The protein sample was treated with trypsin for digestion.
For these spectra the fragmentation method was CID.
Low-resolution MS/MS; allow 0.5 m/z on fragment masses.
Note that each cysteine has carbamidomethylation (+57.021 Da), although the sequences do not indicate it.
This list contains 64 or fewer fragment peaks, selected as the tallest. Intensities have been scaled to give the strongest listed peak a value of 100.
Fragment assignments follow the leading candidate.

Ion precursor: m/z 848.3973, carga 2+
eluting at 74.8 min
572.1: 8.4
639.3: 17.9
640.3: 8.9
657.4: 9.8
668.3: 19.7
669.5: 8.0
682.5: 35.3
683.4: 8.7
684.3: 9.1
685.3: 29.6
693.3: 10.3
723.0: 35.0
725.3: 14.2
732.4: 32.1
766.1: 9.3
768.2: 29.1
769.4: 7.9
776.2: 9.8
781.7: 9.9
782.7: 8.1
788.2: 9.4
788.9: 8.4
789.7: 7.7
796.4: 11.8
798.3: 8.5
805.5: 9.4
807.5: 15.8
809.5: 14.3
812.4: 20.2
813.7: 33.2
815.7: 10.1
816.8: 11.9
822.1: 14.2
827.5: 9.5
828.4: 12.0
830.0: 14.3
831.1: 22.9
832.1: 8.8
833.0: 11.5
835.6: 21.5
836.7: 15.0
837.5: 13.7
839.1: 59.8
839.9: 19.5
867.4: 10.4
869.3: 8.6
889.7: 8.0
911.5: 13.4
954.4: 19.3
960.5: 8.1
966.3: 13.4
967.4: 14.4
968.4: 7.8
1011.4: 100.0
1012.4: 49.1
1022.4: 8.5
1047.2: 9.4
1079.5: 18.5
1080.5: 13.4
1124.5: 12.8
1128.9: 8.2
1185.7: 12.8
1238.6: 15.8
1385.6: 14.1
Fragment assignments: y5 = 639.3, y6 = 768.2, y7 = 867.4, y8 = 954.4, y9 = 1011.4, y10 = 1124.5, y11 = 1238.6, y12 = 1385.6, y12++ = 693.3, b4 = 572.1, b5 = 685.3, b5-NH3 = 668.3, b6-NH3 = 725.3, a5 = 657.4, precursor-H2O++ = 839.1, y5 M+1 = 640.3, b5-NH3 M+1 = 669.5, y6 M+1 = 769.4, y9 M+1 = 1012.4
Peptide: YFFNIGSVESFEEK [99%]
Mods: none; Formula: C80H110N16O25; Precursor mass error: -1.6 ppm; Matched intensity: 42%; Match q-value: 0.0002; Observed mass: 1694.780 Da